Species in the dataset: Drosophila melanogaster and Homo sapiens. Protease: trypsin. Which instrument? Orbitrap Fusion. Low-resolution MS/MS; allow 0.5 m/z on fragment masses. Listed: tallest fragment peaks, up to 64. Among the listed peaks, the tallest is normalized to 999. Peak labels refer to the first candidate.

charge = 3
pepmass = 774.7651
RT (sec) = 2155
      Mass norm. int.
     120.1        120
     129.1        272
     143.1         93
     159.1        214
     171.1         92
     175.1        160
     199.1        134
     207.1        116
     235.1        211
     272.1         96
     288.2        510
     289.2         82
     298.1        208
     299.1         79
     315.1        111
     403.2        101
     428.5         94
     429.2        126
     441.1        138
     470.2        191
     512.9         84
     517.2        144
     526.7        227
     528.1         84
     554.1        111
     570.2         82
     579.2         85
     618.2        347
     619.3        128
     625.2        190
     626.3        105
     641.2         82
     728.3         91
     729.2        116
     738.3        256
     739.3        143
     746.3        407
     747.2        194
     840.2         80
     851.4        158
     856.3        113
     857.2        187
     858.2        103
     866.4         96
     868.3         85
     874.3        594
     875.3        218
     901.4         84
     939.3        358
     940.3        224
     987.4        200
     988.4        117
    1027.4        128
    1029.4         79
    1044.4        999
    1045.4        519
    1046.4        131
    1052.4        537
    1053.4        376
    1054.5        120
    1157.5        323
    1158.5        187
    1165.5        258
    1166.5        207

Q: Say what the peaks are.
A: imm W = 159.1; y1 = 175.1; y2 = 288.2; b2 = 315.1; y3 = 403.2; b8^2 = 470.2; y4 = 517.2; b9^2 = 526.7; y10-H2O^2 = 570.2; y10^2 = 579.2; y5 = 618.2; y5 isotope = 619.3; y6-H2O or y13^2 = 728.3; y6-NH3 = 729.2; b6-NH3 = 738.3; b6-NH3 isotope = 739.3; y6 = 746.3; y6 isotope = 747.2; a7 = 840.2; y7-H2O = 856.3; b7 = 868.3; y7 = 874.3; y7 isotope = 875.3; b8 = 939.3; b8 isotope = 940.3; y8 = 987.4; y8 isotope = 988.4; y9-NH3 = 1027.4; y9 = 1044.4; y9 isotope = 1045.4; b9 = 1052.4; b9 isotope = 1053.4; y10 = 1157.5; y10 isotope = 1158.5; b10 = 1165.5; b10 isotope = 1166.5

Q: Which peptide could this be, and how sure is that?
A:
1. WKPIDDLALIIGIQQTNDLR (confidence 0.99)